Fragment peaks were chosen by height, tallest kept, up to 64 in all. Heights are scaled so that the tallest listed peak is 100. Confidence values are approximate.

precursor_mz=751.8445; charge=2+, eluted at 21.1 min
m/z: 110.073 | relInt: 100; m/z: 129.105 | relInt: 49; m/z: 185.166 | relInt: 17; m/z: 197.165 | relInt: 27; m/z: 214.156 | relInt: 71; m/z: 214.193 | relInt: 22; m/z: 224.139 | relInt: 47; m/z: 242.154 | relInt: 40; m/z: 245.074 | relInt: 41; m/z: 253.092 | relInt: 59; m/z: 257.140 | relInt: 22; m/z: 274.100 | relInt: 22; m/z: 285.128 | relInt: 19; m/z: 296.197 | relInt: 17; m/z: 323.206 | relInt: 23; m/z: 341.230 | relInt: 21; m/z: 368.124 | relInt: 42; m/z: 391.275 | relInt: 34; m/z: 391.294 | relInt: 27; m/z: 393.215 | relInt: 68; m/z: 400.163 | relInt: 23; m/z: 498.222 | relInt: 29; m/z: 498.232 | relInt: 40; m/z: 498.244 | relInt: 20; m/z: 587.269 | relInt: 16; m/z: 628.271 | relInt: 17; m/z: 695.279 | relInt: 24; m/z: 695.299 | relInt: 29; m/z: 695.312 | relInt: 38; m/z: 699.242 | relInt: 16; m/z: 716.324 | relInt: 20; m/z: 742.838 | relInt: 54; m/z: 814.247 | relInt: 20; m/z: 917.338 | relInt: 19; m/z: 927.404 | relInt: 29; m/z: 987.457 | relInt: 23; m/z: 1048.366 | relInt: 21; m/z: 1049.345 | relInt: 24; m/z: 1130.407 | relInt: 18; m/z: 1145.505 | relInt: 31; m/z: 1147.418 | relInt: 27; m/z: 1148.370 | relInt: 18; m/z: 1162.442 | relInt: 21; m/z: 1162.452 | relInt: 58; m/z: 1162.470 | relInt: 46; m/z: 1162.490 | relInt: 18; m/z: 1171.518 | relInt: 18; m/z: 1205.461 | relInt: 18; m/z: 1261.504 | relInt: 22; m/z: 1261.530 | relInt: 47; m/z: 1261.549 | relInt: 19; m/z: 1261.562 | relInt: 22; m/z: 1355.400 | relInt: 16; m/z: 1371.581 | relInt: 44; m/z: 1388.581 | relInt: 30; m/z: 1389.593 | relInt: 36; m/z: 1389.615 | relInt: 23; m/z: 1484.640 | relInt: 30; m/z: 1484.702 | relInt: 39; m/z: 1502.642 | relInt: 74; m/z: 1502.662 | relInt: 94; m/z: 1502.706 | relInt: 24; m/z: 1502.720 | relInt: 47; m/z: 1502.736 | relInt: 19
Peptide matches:
1. QLVDESDAFHDNL | 90%
Mods: none
Elemental formula: C64H95N17O25
Theoretical neutral mass: 1501.6685 Da
Matched intensity: 28%
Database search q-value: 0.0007
From protein: Serglycin (SRGN, P10124)
Protein's organism: Homo sapiens
Neutral mass: 1501.674 Da
Stretches of unproven order: Q1-L2, D4-D7, A8-F9, H10-N12
Peaks accounted for:
m/z: 110.073 | relInt: 100 | id: immonium H; m/z: 129.105 | relInt: 49 | id: unknown; m/z: 185.166 | relInt: 17 | id: unknown; m/z: 197.165 | relInt: 27 | id: unknown; m/z: 214.156 | relInt: 71 | id: a2; m/z: 214.193 | relInt: 22 | id: unknown; m/z: 224.139 | relInt: 47 | id: b2-H2O; m/z: 242.154 | relInt: 40 | id: b2; m/z: 245.074 | relInt: 41 | id: unknown; m/z: 253.092 | relInt: 59 | id: unknown; m/z: 257.140 | relInt: 22 | id: unknown; m/z: 274.100 | relInt: 22 | id: unknown; m/z: 285.128 | relInt: 19 | id: unknown; m/z: 296.197 | relInt: 17 | id: unknown; m/z: 323.206 | relInt: 23 | id: b3-H2O; m/z: 341.230 | relInt: 21 | id: unknown; m/z: 368.124 | relInt: 42 | id: unknown; m/z: 391.275 | relInt: 34 | id: unknown; m/z: 391.294 | relInt: 27 | id: unknown; m/z: 393.215 | relInt: 68 | id: unknown; m/z: 400.163 | relInt: 23 | id: FHD internal; m/z: 498.222 | relInt: 29 | id: unknown; m/z: 498.232 | relInt: 40 | id: y4; m/z: 498.244 | relInt: 20 | id: unknown; m/z: 587.269 | relInt: 16 | id: unknown; m/z: 628.271 | relInt: 17 | id: y5-NH3; m/z: 695.279 | relInt: 24 | id: unknown; m/z: 695.299 | relInt: 29 | id: unknown; m/z: 695.312 | relInt: 38 | id: unknown; m/z: 699.242 | relInt: 16 | id: unknown; m/z: 716.324 | relInt: 20 | id: y6; m/z: 742.838 | relInt: 54 | id: parent-H2O++; m/z: 814.247 | relInt: 20 | id: unknown; m/z: 917.338 | relInt: 19 | id: unknown; m/z: 927.404 | relInt: 29 | id: unknown; m/z: 987.457 | relInt: 23 | id: b9-H2O; m/z: 1048.366 | relInt: 21 | id: unknown; m/z: 1049.345 | relInt: 24 | id: unknown; m/z: 1130.407 | relInt: 18 | id: unknown; m/z: 1145.505 | relInt: 31 | id: unknown; m/z: 1147.418 | relInt: 27 | id: unknown; m/z: 1148.370 | relInt: 18 | id: unknown; m/z: 1162.442 | relInt: 21 | id: unknown; m/z: 1162.452 | relInt: 58 | id: unknown; m/z: 1162.470 | relInt: 46 | id: y10; m/z: 1162.490 | relInt: 18 | id: unknown; m/z: 1171.518 | relInt: 18 | id: unknown; m/z: 1205.461 | relInt: 18 | id: unknown; m/z: 1261.504 | relInt: 22 | id: unknown; m/z: 1261.530 | relInt: 47 | id: y11; m/z: 1261.549 | relInt: 19 | id: unknown; m/z: 1261.562 | relInt: 22 | id: unknown; m/z: 1355.400 | relInt: 16 | id: unknown; m/z: 1371.581 | relInt: 44 | id: b12; m/z: 1388.581 | relInt: 30 | id: unknown; m/z: 1389.593 | relInt: 36 | id: unknown; m/z: 1389.615 | relInt: 23 | id: unknown; m/z: 1484.640 | relInt: 30 | id: unknown; m/z: 1484.702 | relInt: 39 | id: unknown; m/z: 1502.642 | relInt: 74 | id: unknown; m/z: 1502.662 | relInt: 94 | id: unknown; m/z: 1502.706 | relInt: 24 | id: unknown; m/z: 1502.720 | relInt: 47 | id: unknown; m/z: 1502.736 | relInt: 19 | id: unknown

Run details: Species of origin: Homo sapiens. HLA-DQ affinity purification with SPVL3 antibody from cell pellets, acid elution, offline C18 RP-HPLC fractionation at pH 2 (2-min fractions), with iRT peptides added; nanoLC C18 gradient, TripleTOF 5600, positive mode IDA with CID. Proteolytic digestion was not part of the sample preparation. MS/MS acquired on TripleTOF 5600.